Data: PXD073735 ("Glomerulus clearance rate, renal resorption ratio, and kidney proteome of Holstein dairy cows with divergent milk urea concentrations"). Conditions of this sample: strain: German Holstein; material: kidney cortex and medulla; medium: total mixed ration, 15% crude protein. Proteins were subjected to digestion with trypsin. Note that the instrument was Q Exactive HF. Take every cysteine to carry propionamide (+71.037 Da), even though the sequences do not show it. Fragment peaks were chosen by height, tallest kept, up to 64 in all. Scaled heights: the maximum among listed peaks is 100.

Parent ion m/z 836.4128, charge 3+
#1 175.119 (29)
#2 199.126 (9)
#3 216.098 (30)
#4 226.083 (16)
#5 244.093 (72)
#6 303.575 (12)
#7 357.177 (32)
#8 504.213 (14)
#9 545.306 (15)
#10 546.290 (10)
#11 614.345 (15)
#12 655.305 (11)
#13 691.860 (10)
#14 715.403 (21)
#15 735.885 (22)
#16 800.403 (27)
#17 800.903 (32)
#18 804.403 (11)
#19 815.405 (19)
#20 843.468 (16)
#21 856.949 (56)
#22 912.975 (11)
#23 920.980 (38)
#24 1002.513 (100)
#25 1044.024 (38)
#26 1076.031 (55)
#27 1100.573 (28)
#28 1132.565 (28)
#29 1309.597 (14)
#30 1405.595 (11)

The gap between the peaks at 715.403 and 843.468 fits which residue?
Difference 128.065, in line with glutamine (Q) (residue mass 128.059).

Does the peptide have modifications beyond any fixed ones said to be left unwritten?
Yes. Modification(s): oxidation on M4.

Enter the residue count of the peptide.
Residues: 20.

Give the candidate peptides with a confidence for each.
NELM[Oxidation]YQLEQDRDLQAVLQER
How sure: 99%
Alternative assignments: nothing close

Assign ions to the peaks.
y1 +R	175.12
y4 +LQE	545.31
y6 +AV	715.40
y7 +Q	843.47
y10++ +RDL	614.35
y12++ +QD	735.89
y13++ +E	800.40
y14++ +L	856.95
y15++ +Q	920.98
y16++ +Y	1002.51
y17++ +M[Oxidation]	1076.03
y18++ +L	1132.57
b2 +NE	244.09
b3 +L	357.18
b4 +M[Oxidation]	504.21
y17-CH4SO++	1044.02
y18-CH4SO++	1100.57
b2-H2O	226.08
a2	216.10
y13++ M+1	800.90

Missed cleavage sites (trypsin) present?
1, on the C-terminal side of R11.

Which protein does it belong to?
ATP-dependent RNA helicase A (DHX9, Q28141), residues 363 to 382.

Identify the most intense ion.
The peak at m/z 1002.513 is the ion y16++, which here means the last 16 residues (YQLEQDRDLQAVLQER), charge 2+.